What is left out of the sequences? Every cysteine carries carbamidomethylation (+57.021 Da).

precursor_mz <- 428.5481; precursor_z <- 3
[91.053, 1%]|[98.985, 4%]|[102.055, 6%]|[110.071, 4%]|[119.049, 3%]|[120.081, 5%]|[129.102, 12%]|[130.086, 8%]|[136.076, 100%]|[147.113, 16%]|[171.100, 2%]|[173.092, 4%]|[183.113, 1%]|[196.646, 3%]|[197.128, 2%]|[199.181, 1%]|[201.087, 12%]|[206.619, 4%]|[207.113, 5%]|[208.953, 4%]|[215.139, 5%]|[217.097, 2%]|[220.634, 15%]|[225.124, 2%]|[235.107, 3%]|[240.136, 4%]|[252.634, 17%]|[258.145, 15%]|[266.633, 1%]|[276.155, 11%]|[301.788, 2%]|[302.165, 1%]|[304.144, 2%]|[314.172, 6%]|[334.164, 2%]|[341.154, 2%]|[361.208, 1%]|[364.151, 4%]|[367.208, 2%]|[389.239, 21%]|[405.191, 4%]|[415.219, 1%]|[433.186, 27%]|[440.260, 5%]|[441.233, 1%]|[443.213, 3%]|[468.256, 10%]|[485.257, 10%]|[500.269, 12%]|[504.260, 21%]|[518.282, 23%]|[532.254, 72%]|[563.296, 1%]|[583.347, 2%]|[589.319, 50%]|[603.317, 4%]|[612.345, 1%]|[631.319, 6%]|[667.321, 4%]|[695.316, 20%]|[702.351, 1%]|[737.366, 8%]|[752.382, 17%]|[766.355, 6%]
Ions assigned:
147.113	y1
276.155	y2
389.239	y3
518.282	y4
589.319	y5
752.382	y6
304.144	b2
433.186	b3
217.097	b3²⁺
532.254	b4
266.633	b4²⁺
695.316	b5
766.355	b6
129.102	y1-H2O
130.086	y1-NH3
258.145	y2-H2O
500.269	y4-H2O
468.256	b4-CH4SO
631.319	b5-CH4SO
702.351	b6-CH4SO
405.191	a3
504.260	a4
667.321	a5
173.092	internal AE-CO
201.087	internal AE
207.113	internal YA-CO
235.107	internal YA
314.172	internal AEL
364.151	internal YAE
443.213	internal AELE
102.055	imm(E)
136.076	imm(Y)
ID: M[+15.9949]REVYAELEK (secure)
Formula: C55H90N14O19S
Calculated monoisotopic mass: 1282.6227 Da
Precursor mass error: -0.2 ppm
Intensity explained: 81%
Cleavages seen: 8 of 9
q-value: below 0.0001
Protein match: Dynein heavy chain, cytoplasmic (SMACR_00761, A0A8S9A2I0)
Location: 1186-1195
Neutral mass: 1282.622 Da
Residues the ladder does not order: M1-R2

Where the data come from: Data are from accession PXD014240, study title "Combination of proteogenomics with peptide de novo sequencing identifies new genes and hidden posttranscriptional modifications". The sample under study is from Sordaria macrospora. Conditions of this sample: strain: R19027 (wild type); genotype: wild type; genome: PRJNA391581; material: mycelium; time: 7 days; medium: BMM liquid medium; method: trypsin digestion, pH 8. Proteolysis was carried out with trypsin.